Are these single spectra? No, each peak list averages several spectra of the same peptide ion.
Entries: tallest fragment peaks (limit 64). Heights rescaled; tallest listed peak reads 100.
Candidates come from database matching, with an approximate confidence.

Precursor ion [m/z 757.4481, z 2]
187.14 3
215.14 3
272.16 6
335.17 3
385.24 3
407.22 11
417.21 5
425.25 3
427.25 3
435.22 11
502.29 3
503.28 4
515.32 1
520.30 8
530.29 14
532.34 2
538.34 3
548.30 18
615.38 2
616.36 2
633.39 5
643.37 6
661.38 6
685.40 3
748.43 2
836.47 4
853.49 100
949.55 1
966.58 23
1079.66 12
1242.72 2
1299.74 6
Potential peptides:
1. TLGYLIPAFIHLR - 99%
Modifications: none
Calculated mass: 1512.8817 Da
Backbone bonds with an ion: 8 of 12
Assigned peaks: {"425.25": "y3", "538.34": "y4", "685.40": "y5", "853.49": "y7", "427.25": "y7 2+", "966.58": "y8", "1079.66": "y9", "1242.72": "y10", "1299.74": "y11", "215.14": "b2", "272.16": "b3", "435.22": "b4", "548.30": "b5", "661.38": "b6", "836.47": "y7-NH3", "949.55": "y8-NH3", "417.21": "b4-H2O", "530.29": "b5-H2O", "643.37": "b6-H2O", "187.14": "a2", "407.22": "a4", "520.30": "a5", "633.39": "a6", "748.43": "prec-H2O 2+"}

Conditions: This one is from Zea mays. Fragmentation was carried out by CID.